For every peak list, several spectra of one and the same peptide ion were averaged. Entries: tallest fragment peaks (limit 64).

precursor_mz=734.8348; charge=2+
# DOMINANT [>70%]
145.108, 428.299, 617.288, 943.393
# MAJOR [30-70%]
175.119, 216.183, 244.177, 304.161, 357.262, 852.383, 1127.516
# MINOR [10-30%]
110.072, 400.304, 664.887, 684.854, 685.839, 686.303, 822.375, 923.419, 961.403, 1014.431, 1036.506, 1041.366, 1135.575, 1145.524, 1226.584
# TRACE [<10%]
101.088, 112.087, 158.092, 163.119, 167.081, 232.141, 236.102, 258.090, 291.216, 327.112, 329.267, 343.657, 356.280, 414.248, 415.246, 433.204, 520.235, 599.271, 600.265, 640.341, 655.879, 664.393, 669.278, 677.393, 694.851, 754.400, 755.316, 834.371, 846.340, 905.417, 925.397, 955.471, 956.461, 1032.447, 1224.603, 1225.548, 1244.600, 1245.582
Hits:
* (+144.10)-VLAPC(+57.02)S(+79.97)PSEER, probability 0.99
Molecular formula: C55[13C]3H98N16[15N]O23PS
Peaks accounted for:
175.119 y1
304.161 y2
433.204 y3
520.235 y4
617.288 y5
1041.366 y8
244.177 b1
357.262 b2
428.299 b3
852.383 b6
158.092 y1-NH3
600.265 y5-NH3
686.303 y6-H3PO4
343.657 y6-H3PO4++
846.340 y7-H3PO4
943.393 y8-H3PO4
1014.431 y9-H3PO4
1127.516 y10-H3PO4
754.400 b6-H3PO4
834.371 b6-H2O
216.183 a1
329.267 a2
400.304 a3
685.839 parent-H3PO4++
258.090 internal-PC(+57.02)
112.087 R-NH3 immonium
145.108 whole tag

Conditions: Sample source (organism): Mus musculus. Fragment ions were generated by HCD.